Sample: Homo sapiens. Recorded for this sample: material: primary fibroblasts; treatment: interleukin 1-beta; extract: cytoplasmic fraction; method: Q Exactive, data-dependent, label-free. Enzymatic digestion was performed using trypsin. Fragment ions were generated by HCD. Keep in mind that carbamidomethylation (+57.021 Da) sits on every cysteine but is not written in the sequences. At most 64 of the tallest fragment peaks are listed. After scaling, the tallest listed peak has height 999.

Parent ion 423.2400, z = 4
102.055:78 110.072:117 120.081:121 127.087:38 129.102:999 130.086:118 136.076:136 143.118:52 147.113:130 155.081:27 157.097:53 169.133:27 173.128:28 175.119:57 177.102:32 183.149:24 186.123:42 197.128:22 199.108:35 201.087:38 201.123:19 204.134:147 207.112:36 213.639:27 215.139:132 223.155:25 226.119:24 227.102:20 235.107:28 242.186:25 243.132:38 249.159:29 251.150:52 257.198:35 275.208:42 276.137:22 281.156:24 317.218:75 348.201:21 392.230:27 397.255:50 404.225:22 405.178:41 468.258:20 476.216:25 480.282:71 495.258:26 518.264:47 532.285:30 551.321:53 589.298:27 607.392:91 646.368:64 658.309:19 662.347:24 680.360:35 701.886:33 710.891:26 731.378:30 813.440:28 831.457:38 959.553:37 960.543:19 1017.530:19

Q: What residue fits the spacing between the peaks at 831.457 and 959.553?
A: Difference 128.096, in line with lysine (K) (residue mass 128.095).

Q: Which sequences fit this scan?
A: GVLEGFKKNEEALKK
Match confidence: 0.90

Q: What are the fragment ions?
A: 129.102 a2; 215.139 internal LE-28; 147.113 y1; 120.081 immonium F; 130.086 y1-17; 102.055 immonium E; 480.282 y8(2+); 646.368 y11(2+); 157.097 b2; 275.208 y2; 243.132 internal LE; 831.457 y7; 201.087 internal EA; 959.553 y8; 257.198 y2-18; 701.886 y12-18(2+); 813.440 y7-18; 710.891 y12(2+); 242.186 a3